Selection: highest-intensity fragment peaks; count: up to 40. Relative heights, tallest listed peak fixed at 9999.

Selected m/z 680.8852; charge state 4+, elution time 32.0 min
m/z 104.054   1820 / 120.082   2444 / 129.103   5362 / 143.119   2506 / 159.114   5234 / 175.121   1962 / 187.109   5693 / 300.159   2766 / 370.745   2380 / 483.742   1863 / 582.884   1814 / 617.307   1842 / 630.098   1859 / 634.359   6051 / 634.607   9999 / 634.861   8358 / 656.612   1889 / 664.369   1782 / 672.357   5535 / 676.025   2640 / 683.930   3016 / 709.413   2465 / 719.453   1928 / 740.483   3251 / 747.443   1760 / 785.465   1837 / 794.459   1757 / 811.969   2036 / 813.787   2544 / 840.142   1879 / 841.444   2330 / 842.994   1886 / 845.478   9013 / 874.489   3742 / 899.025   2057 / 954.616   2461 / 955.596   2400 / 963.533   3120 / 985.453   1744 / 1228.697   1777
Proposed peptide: VSPSAMHTIIDMAGQKVTLPLKINR
Reliability: 90%
Monoisotopic mass: 2719.4877 Da
Cleavages seen: 8 of 24
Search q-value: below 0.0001
Taxon: Acididesulfobacillus acetoxydans
Precursor neutral mass: 2719.512 Da
Assigned peaks: imm(M) at 104.054; a2 at 159.114; y1 at 175.121; b2 at 187.109; y6^2 at 370.745; y10-NH3^2 at 582.884; y23^4 at 634.359; y23^4+i at 634.607; y23^4+2i at 634.861; y12^2 at 683.930; y13^2 at 719.453; y6 at 740.483; y23^3 at 845.478; y24^3 at 874.489; y16^2 at 899.025; y8 at 954.616

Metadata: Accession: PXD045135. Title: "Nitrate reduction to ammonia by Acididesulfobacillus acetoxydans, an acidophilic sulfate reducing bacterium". Taxonomy: Acididesulfobacillus acetoxydans. Sample conditions: strain: DSM 29876; material: cells; medium: anoxic basal medium with glycerol and yeast extract; time: mid-exponential phase; treatment: nitrate as electron acceptor (20 mM nitrate). For digestion, trypsin was used. MS instrument: Orbitrap Exploris 480 | fragmentation: HCD.